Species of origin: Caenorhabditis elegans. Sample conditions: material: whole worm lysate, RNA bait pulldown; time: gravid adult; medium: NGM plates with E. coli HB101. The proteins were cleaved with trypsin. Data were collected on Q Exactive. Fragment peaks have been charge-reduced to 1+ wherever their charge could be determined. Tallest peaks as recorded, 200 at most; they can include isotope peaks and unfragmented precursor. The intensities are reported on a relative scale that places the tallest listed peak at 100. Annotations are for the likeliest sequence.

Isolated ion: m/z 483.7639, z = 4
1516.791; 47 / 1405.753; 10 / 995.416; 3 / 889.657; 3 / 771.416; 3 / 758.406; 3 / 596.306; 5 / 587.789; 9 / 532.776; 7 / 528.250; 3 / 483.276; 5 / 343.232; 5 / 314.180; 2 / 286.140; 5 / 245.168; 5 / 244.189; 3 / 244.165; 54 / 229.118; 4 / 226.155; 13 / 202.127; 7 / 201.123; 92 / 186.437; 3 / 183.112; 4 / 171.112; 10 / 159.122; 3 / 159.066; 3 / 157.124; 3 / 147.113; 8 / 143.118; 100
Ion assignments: y_1 at 147.113, y_2 at 244.165, y_3 at 343.232, y_6 at 771.416, y_12 at 1405.753, b_2 at 171.112, b_3 at 286.140, y_2-H2O at 226.155, y_13-NH3 at 1516.791, y_13-H2O++ at 758.406, a_2 at 143.118, int LD-CO at 201.123, int LD at 229.118, int LD-CO 13C at 202.127, y_2 13C at 245.168
Candidate: GLDIQGIDHVIHYQVPK - fairly confident, 90%
Modified residues: none
Molecular formula: C88H138N24O25
Calculated monoisotopic mass: 1931.0265 Da
Intensity explained: 87%
Residues the ladder does not order: G1-L2, I4-Q5, G6-I11, H12-Q14